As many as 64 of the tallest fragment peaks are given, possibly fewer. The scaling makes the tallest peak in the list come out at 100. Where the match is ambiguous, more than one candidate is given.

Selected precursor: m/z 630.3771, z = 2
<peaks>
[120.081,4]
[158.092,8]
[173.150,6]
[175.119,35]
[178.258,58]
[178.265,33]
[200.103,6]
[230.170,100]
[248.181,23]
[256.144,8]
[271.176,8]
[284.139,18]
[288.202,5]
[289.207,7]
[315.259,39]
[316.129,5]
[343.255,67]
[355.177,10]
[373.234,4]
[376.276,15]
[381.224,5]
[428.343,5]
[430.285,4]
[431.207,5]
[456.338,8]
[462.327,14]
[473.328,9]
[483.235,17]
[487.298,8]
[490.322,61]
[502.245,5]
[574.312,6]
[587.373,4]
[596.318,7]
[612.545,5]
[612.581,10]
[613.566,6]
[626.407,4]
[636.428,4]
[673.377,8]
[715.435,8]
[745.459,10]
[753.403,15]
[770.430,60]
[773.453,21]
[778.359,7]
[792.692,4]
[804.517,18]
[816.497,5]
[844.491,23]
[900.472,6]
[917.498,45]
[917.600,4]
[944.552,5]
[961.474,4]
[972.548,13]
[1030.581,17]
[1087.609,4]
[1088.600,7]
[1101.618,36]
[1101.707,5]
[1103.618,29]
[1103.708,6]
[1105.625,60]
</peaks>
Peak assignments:
175.119,y1
288.202,y2
487.298,y4
673.377,y5
770.430,y6
917.498,y7
343.255,b1
490.322,b2
587.373,b3
773.453,b4
844.491,b5
972.548,b6
158.092,y1-NH3
271.176,y2-NH3
753.403,y6-NH3
900.472,y7-NH3
315.259,a1
462.327,a2
745.459,a4
816.497,a5
944.552,a6
200.103,internal AQ
256.144,internal PW-CO
284.139,internal PW
355.177,internal PWA
431.207,internal FPW
483.235,internal PWAQ
502.245,internal FPWA
596.318,internal PWAQI
120.081,imm(F)
230.170,cleaved tag
Peptide: [TMT6plex]-LFPWAQIR [99%]
Molecular formula: C59[13C]4H95N14[15N]O12; Calculated monoisotopic mass: 1258.7389 Da; Mass error: +0.6 ppm; Explained intensity: 60%; Backbone bonds with an ion: 7 of 7; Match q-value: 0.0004; Observed mass: 1258.740 Da

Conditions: Organism: Cricetulus griseus. The sample: tmt channels: CHO-K1-IgG cells, CHL-YN-IgG cells, lung tissue (triplicates); fraction: 23. Cleaved with trypsin. The instrument in this experiment was Orbitrap Fusion Lumos; ions were fragmented by HCD.